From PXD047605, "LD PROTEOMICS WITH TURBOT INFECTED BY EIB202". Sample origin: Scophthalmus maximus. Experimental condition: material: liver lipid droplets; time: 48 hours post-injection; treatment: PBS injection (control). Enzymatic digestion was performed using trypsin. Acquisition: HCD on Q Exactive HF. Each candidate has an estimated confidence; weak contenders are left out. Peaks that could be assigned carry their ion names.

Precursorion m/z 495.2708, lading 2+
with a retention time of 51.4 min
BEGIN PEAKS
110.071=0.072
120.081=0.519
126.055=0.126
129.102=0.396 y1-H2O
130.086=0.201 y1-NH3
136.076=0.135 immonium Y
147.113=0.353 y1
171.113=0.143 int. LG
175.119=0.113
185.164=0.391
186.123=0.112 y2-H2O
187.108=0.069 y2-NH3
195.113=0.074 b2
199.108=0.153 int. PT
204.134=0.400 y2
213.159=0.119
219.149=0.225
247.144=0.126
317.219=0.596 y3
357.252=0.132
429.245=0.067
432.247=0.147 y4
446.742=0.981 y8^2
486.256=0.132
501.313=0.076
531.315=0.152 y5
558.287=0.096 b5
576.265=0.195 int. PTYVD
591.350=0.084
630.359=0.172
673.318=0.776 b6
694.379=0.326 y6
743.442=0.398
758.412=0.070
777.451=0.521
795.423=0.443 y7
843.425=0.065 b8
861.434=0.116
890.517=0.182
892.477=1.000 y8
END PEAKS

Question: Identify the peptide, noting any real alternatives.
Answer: PPTYVDLGK (confident, 99%)

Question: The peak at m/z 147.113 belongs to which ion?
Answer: The annotation at m/z 147.113 is y1, which stands for the last residue (K), charge 1+.

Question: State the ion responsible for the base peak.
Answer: The annotation at m/z 892.477 is y8, which stands for the last 8 residues (PTYVDLGK), charge 1+.